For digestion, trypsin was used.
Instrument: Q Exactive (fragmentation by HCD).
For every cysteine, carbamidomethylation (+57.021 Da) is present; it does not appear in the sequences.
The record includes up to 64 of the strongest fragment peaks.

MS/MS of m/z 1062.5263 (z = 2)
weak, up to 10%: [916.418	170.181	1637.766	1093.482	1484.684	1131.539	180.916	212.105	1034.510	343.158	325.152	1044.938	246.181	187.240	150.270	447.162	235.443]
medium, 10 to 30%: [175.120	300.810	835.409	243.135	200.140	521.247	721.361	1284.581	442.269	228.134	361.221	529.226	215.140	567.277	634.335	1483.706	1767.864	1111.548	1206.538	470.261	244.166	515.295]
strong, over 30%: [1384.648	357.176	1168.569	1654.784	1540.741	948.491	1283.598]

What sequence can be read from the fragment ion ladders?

In neutral form, the 2+ precursor at m/z 1062.5263 has a mass of 2123.038 Da.

Beginning at water plus a proton (19.018), read the y ions from the C-terminus:
y1 175.120: +156.102 = R
y3 361.221: +186.101 = a gap consistent with S + V
y4 521.247: +160.026 = C(+57.02)
y5 634.335: +113.088 = L/I
y6 721.361: +87.026 = S
y7 835.409: +114.048 = N
y8 948.491: +113.082 = L/I
y9 1111.548: +163.057 = Y
y10 1168.569: +57.021 = G
y11 1283.598: +115.029 = D
y12 1384.648: +101.050 = T
y13 1483.706: +99.058 = V
y14 1540.741: +57.035 = G
y15 1654.784: +114.043 = N
y16 1767.864: +113.080 = L/I
How far from the last y ion to MH+? 356.18 = residues left unassigned

The b-ion series, read from the N-terminus, with a start of 1.007 (one proton):
b2 243.135: +242.128 = a gap consistent with E + L/I, or K + N
b3 357.176: +114.041 = N
b4 470.261: +113.085 = L/I

Putting the steps together: {242.128}NLNGVTDGYLNSLC{186.101}R. This is not a full sequence. L stands for leucine or isoleucine, which have the same mass.

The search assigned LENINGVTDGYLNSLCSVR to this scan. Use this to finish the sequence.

242.128: LE, 242.127 by calculation
186.101: SV, 186.100 by calculation
The whole peptide comes to 2123.032 Da, against 2123.038 measured.

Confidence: 0.99
What each peak is:
175.120  y1
200.140  NI-CO internal
215.140  a2
228.134  NI internal
243.135  b2
357.176  b3
361.221  y3
470.261  b4
521.247  y4
567.277  b5-NH3
634.335  y5
721.361  y6
835.409  y7
948.491  y8
1111.548  y9
1168.569  y10
1283.598  y11
1384.648  y12
1483.706  y13
1540.741  y14
1637.766  y15-NH3
1654.784  y15
1767.864  y16